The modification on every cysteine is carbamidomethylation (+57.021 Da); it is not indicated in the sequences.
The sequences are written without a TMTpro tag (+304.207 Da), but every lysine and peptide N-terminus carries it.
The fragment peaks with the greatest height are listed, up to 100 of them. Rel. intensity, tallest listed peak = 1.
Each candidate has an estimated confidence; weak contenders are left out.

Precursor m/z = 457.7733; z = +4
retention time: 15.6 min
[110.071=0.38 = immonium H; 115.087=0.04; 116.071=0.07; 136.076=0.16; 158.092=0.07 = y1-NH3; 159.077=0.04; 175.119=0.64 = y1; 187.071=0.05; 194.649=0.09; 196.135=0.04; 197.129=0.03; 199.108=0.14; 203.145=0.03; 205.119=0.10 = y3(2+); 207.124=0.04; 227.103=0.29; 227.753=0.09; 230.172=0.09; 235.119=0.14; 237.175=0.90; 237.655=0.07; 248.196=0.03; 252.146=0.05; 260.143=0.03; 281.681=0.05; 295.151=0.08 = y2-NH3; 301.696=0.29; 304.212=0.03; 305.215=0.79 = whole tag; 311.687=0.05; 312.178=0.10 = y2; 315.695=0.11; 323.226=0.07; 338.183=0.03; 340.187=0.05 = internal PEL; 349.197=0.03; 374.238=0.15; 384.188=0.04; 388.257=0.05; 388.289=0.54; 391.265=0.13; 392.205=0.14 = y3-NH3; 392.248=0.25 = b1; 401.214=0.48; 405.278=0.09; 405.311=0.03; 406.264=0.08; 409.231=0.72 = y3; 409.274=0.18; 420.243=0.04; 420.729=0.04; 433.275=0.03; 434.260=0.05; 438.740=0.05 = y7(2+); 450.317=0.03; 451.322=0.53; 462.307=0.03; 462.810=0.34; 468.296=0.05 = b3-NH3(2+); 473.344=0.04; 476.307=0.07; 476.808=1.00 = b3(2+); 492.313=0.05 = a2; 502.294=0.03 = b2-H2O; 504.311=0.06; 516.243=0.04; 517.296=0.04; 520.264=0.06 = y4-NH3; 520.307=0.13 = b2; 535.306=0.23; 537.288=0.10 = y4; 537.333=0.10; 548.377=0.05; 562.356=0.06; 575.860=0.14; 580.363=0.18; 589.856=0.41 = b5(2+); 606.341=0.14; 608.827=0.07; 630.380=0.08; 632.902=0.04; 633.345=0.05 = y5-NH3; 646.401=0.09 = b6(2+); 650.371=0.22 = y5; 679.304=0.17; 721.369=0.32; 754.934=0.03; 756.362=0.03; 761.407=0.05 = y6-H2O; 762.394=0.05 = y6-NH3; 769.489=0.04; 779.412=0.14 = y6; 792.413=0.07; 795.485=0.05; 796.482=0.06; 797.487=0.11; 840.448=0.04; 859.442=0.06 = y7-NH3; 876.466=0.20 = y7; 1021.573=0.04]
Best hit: SQKPELQPHR [99%]
Calculated mass: 1827.0612 Da
Mass error: +1.6 ppm
Backbone bonds with an ion: 9 of 9
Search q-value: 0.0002
From protein: Protein KRBA1 (KRBA1, A5PL33)
Location: 420-429
Protein's organism: Homo sapiens

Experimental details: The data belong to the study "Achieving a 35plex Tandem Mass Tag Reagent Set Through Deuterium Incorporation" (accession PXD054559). Biological source: Homo sapiens. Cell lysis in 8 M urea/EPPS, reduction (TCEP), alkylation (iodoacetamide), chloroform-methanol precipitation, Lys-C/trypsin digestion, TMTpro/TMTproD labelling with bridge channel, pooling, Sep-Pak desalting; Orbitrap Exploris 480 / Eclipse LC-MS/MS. Experimental condition: material: cells. Protease: trypsin. Fragmentation by HCD.